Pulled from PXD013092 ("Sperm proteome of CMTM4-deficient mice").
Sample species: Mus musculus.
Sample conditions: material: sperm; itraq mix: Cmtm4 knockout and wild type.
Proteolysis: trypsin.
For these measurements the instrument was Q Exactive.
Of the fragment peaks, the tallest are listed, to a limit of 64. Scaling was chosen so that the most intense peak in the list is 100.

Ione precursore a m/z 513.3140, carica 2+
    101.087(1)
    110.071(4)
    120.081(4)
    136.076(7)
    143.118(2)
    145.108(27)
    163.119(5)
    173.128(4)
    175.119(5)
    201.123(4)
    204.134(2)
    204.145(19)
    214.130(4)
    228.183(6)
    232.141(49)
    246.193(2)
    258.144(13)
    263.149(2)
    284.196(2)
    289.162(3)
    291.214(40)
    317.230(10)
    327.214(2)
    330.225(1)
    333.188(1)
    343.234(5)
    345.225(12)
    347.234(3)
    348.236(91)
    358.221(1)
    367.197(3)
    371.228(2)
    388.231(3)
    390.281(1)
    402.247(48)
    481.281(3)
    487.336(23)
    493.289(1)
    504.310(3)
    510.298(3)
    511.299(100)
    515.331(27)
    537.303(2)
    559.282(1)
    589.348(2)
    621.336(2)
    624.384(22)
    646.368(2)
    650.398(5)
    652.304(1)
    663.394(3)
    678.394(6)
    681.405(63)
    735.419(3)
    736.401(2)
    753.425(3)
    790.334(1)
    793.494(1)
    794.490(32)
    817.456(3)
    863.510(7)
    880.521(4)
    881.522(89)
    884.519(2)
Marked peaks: y1 = 291.214, y2 = 348.236, y3 = 511.299, y4 = 624.384, y5 = 681.405, y6 = 794.490, b1 = 232.141, b2 = 345.225, b3 = 402.247, b4 = 515.331, b5 = 678.394, b6 = 735.419, y2-18 = 330.225, y3-18 = 493.289, b2-18 = 327.214, a1 = 204.145, a2 = 317.230, a4 = 487.336, a5 = 650.398, prec-18^2+ = 504.310, internal LGL = 284.196, immonium Y = 136.076, cleaved tag = 145.108
ID: [+144.1021]-SLGLYGK[+144.1021] (confident, 99%)
Modified residues: an iTRAQ 4-plex tag on the N-terminus and an iTRAQ 4-plex tag on K7
Chemical formula: C42[13C]6H80N10[15N]2O12
Calculated mass: 1024.6161 Da
Precursor error: -2.6 ppm
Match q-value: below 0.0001